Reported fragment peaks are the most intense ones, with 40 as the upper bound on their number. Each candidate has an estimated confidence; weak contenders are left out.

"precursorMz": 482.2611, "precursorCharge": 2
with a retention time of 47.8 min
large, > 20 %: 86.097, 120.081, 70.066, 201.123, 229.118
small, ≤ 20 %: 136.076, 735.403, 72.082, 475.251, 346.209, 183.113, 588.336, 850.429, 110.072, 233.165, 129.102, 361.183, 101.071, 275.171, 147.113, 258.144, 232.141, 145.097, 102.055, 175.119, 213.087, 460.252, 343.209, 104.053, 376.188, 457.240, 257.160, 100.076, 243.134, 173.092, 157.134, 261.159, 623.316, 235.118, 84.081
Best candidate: LDFLEAQK (firm)
Chemical formula: C44H70N10O14; Theoretical neutral mass: 962.5073 Da; Intensity explained: 69%; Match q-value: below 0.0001; Source protein: Ferritin (MXAN_5416, Q1D1B0); Measured neutral mass: 962.508 Da
Peak labels: 84.08 [Imm-K-NH3]; 86.10 [Imm-L/I]; 101.07 [Imm-Q]; 102.06 [Imm-E]; 120.08 [Imm-F]; 129.10 [y1-H2O]; 147.11 [y1]; 201.12 [a2]; 229.12 [b2]; 233.17 [internal FL-CO]; 243.13 [internal LE]; 257.16 [y2-H2O]; 258.14 [y2-NH3]; 261.16 [internal FL]; 275.17 [y2]; 346.21 [y3]; 376.19 [b3]; 457.24 [y4-H2O]; 475.25 [y4]; 588.34 [y5]; 735.40 [y6]; 850.43 [y7]

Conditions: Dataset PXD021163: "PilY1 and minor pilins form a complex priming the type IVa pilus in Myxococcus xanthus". The sample under study is from Myxococcus xanthus DK 1622. Experimental condition: strain: DK1622 derivative. Digestion was done with trypsin. For these measurements the instrument was Q Exactive.